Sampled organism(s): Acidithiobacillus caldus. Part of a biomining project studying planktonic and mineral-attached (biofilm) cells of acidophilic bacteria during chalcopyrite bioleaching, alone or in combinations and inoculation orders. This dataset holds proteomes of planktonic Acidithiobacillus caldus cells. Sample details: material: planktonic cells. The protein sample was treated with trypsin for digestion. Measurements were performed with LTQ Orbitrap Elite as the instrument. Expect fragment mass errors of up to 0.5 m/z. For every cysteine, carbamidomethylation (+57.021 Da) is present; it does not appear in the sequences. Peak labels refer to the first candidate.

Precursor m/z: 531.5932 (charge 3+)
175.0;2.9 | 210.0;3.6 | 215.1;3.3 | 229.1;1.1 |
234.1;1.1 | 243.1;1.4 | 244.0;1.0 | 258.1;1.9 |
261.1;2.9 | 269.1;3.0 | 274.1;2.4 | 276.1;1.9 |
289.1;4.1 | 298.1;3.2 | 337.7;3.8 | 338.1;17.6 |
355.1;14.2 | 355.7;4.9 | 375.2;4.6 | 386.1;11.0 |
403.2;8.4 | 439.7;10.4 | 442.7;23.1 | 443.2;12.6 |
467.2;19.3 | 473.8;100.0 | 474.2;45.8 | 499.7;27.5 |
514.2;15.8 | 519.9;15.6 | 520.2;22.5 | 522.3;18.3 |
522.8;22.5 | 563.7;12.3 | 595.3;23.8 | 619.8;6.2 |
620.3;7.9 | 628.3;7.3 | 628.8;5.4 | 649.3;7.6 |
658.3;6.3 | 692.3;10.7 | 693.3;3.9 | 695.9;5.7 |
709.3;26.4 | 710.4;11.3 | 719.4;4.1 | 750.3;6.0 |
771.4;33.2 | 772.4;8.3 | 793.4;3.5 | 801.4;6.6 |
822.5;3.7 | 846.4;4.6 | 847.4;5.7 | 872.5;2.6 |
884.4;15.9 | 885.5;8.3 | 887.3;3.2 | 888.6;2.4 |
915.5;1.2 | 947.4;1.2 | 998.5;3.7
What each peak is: y1 +R at 175.0, y2 +Y at 338.1, y3 +E at 467.2, y4 +Q at 595.3, y5 +N at 709.3, y5++ at 355.1, y6 +L at 822.5, b7 at 771.4, b7++ at 386.1, b8 +L at 884.4, b8++ at 442.7, b9 +N at 998.5, b9++ at 499.7, b10++ +Q at 563.7, b11++ +E at 628.3, y5-NH3 at 692.3, y11-H2O++ at 695.9, y5-NH3 iso1 at 693.3, y5 iso1 at 710.4, b7 iso1 at 772.4, b8 iso1 at 885.5
Likeliest peptide: IARGDEELNQEYR
Reliability: 99%
Formula: C66H105N21O25
Monoisotopic mass: 1591.7590 Da
Error: -0.8 ppm
Matched intensity: 43%
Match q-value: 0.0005
Residues whose order the peaks leave open: I1-E7